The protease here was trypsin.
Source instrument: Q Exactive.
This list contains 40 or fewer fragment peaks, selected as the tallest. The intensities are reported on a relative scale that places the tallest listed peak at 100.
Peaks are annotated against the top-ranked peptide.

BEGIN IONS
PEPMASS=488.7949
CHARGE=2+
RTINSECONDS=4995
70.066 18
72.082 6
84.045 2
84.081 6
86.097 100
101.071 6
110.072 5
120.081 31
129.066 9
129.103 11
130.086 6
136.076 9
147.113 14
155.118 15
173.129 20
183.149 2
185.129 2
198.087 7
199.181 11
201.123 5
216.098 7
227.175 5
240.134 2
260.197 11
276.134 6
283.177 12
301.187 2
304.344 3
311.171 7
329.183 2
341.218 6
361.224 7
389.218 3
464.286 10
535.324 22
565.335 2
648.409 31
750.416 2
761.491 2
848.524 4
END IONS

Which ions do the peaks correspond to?
y1 +K = 147.113 | y2 +L = 260.197 | y4 +GF = 464.286 | y5 +A = 535.324 | y6 +L = 648.409 | y7 +I = 761.491 | y8 +S = 848.524 | b2 +AG = 129.066 | b3 +S = 216.098 | b4 +I = 329.183 | y1-H2O = 129.103 | y1-NH3 = 130.086 | b3-H2O = 198.087 | b4-H2O = 311.171 | a2 = 101.071 | a4 = 301.187 | internal SI-CO = 173.129 | internal LA = 185.129 | internal IL-CO = 199.181 | internal SI = 201.123 | internal IL = 227.175 | internal AGF = 276.134 | internal LAGF = 389.218 | K-NH3 immonium = 84.081 | L/I immonium = 86.097 | F immonium = 120.081

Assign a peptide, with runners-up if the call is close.
AGSILAGFLK
Confidence in the match: 99%
Lower-ranked matches: -

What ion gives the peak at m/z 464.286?
m/z: 464.286 | Ion: y4 | Description: the last 4 residues (GFLK), charge 1+

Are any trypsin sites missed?
It has none.

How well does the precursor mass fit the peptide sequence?
theoretical_mz=488.7949; error=-0.1 ppm.